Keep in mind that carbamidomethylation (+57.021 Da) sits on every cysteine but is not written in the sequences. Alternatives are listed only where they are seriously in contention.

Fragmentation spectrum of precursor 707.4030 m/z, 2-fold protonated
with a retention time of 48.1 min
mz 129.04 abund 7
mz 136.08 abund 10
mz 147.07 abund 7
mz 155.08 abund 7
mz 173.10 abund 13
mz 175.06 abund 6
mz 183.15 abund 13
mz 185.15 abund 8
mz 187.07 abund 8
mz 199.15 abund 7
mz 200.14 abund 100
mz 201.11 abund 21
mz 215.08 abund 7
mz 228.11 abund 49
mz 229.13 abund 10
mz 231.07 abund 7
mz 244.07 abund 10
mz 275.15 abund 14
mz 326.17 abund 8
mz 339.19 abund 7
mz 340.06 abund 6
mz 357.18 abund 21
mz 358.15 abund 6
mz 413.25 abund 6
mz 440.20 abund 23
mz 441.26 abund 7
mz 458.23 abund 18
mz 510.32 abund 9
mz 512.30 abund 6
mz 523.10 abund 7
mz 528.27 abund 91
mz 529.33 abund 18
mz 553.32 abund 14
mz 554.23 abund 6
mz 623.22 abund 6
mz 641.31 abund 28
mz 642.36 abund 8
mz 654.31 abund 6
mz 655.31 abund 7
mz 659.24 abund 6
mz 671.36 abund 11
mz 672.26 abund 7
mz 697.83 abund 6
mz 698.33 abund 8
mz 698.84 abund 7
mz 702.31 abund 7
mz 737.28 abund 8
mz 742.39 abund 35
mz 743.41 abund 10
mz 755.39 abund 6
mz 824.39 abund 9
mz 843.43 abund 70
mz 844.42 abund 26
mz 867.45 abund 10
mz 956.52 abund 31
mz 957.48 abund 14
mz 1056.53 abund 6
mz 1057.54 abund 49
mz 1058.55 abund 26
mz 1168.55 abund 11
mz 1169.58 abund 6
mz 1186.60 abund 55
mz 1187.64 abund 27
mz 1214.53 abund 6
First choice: NIETLTTLPGVGAK [high]
PTMs: none; Theoretical neutral mass: 1412.7875 Da; Error: +2.8 ppm; Explained intensity: 75%; Bond coverage: 9 of 13; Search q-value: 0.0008; Neutral mass: 1412.791 Da; Order not fixed by the main ion series: N1-I2, P9-V11, G12-A13
What each peak is: 200.14 = a2, 528.27 = y6, 843.43 = y9, 1186.60 = y12, 1057.54 = y11, 228.11 = b2, 742.39 = y8, 956.52 = y10, 641.31 = y7, 1187.64 = y12 isotope, 844.42 = y9 isotope, 1058.55 = y11 isotope, 440.20 = b4-H2O, 357.18 = b3 or y4-NH3, 458.23 = b4, 529.33 = y6 isotope, 553.32 = b5-H2O, 957.48 = y10 isotope, 275.15 = y3, 1168.55 = y12-H2O or a12, 743.41 = y8 isotope, 510.32 = y6-H2O, 698.33 = p-H2O++, 642.36 = y7 isotope, 147.07 = y1, 129.04 = y1-H2O, 339.19 = b3-H2O, 655.31 = b6-NH3, 672.26 = b6, 654.31 = b6-H2O, 755.39 = b7-H2O

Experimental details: The sample: organism: marine plankton community; material: filtered near-surface seawater particles. The digesting enzyme was trypsin. The spectra were recorded on Orbitrap Fusion. Fragments were measured at unit resolution, so match them within 0.5 m/z.